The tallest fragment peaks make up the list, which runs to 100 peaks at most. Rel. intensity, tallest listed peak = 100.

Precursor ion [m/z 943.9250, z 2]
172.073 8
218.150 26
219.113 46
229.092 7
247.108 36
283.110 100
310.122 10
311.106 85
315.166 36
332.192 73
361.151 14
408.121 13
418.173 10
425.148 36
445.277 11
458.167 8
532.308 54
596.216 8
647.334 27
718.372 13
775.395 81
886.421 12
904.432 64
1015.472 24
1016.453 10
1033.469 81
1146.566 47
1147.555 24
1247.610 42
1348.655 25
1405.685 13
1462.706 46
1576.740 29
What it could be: {"M(+15.99)YNGGTTLEEAGDSINAK": "95%"}
PTMs: oxidation on M1
Molecular formula: C77H123N21O32S
Precursor error: -0.5 ppm
Bonds covered: 14 of 17
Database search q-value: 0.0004
Measured neutral mass: 1885.835 Da
Residues whose order the peaks leave open: M1-Y2, A11-G12, A17-K18
Identified fragments:
mz,ion
172.073,int NG
218.150,y2
229.092,int NGG
247.108,b2-64
283.110,a2
311.106,b2
315.166,y3-17
332.192,y3
361.151,b3-64
408.121,b3-17
418.173,b4-64
425.148,b3
445.277,y4
532.308,y5
647.334,y6
775.395,y8
886.421,y9-18
904.432,y9
1015.472,y10-18
1016.453,y10-17
1033.469,y10
1146.566,y11
1247.610,y12
1348.655,y13
1405.685,y14
1462.706,y15
1576.740,y16

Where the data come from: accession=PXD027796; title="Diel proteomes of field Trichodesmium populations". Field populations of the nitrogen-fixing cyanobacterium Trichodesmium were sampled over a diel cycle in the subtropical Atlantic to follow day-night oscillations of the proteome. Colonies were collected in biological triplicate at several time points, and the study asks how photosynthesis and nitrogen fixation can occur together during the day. Digestion of the proteins employed trypsin. The instrument was Q Exactive HF.